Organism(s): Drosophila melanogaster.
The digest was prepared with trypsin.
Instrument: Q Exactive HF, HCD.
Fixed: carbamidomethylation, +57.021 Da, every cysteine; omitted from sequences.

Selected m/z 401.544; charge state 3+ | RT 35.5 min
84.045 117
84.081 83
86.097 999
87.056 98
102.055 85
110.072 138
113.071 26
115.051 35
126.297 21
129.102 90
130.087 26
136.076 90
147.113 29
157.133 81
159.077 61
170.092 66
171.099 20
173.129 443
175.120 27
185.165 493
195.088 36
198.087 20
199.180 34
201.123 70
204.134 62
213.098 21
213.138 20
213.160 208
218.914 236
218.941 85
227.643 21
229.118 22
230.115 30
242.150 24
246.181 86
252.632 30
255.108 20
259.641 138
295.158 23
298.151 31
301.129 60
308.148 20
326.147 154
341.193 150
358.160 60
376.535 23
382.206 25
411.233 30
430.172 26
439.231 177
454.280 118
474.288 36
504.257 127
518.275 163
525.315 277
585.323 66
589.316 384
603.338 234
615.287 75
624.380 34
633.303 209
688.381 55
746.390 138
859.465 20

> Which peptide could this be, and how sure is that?
GGTGAIIEYHGK
How sure: 99%

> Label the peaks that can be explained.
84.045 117 E-H2O immonium
84.081 83 K-NH3 immonium
86.097 999 L/I immonium
87.056 98 a_2
102.055 85 E immonium
110.072 138 H immonium
113.071 26 ?
115.051 35 b_2
126.297 21 ?
129.102 90 y_1-H2O
130.087 26 y_1-NH3
136.076 90 Y immonium
147.113 29 y_1
157.133 81 ?
159.077 61 ?
170.092 66 ?
171.099 20 y_3 2+
173.129 443 ?
175.120 27 ?
185.165 493 ?
195.088 36 ?
198.087 20 b_3-H2O
199.180 34 ?
201.123 70 ?
204.134 62 y_2
213.098 21 ?
213.138 20 ?
213.160 208 ?
218.914 236 ?
218.941 85 ?
227.643 21 ?
229.118 22 ?
230.115 30 int TGA
242.150 24 int GAI
246.181 86 ?
252.632 30 y_4 2+
255.108 20 b_4-H2O
259.641 138 ?
295.158 23 ?
298.151 31 ?
301.129 60 ?
308.148 20 y_5-H2O 2+
326.147 154 b_5-H2O
341.193 150 y_3
358.160 60 ?
376.535 23 ?
382.206 25 ?
411.233 30 ?
430.172 26 int EYH
439.231 177 b_6-H2O
454.280 118 ?
474.288 36 ?
504.257 127 y_4
518.275 163 ?
525.315 277 ?
585.323 66 ?
589.316 384 ?
603.338 234 ?
615.287 75 y_5-H2O
624.380 34 ?
633.303 209 y_5
688.381 55 ?
746.390 138 y_6
859.465 20 y_7

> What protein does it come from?
Aconitate hydratase, mitochondrial (mAcon1, Q9VIE8), residues 266 to 277.

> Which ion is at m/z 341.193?
m/z 341.193 corresponds to y_3, i.e. the last 3 residues (HGK), charge 1+.

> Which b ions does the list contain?
b2.

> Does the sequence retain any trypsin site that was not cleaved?
None present.